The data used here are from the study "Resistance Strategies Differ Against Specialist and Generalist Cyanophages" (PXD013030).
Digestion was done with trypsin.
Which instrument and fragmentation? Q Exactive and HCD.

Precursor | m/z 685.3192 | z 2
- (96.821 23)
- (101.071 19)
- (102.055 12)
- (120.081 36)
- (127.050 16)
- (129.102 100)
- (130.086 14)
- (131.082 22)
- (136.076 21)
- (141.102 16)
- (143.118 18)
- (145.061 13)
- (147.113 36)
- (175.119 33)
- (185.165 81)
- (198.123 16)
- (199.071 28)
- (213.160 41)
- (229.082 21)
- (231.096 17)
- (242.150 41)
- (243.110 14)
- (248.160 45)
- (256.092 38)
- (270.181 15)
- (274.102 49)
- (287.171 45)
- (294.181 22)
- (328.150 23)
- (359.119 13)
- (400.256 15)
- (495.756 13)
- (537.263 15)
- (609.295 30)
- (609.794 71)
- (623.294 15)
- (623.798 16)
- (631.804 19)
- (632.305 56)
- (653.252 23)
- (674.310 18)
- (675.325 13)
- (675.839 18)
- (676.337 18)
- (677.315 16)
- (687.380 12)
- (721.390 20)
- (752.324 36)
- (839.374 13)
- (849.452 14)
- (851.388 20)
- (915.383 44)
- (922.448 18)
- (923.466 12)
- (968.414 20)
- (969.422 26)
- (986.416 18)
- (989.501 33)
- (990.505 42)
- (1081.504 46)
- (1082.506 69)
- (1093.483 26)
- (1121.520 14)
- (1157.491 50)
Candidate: VLGNAYVM(ox)DSER 0.90
Molecular formula: C57H92N16O21S
Theoretical neutral mass: 1368.6344 Da
Error: -7.7 ppm
Share of listed intensity explained: 26%
Measured neutral mass: 1368.624 Da
Stretches of unproven order: V1-L2, M8-E11
Fragment assignments:
175.12,y1
653.25,y5
752.32,y6
915.38,y7
986.42,y8
1157.49,y10
213.16,b2
270.18,b3
851.39,y7-64
968.41,y8-18
1093.48,y10-64
185.17,a2
243.11,int GNA
102.06,Imm-E
136.08,Imm-Y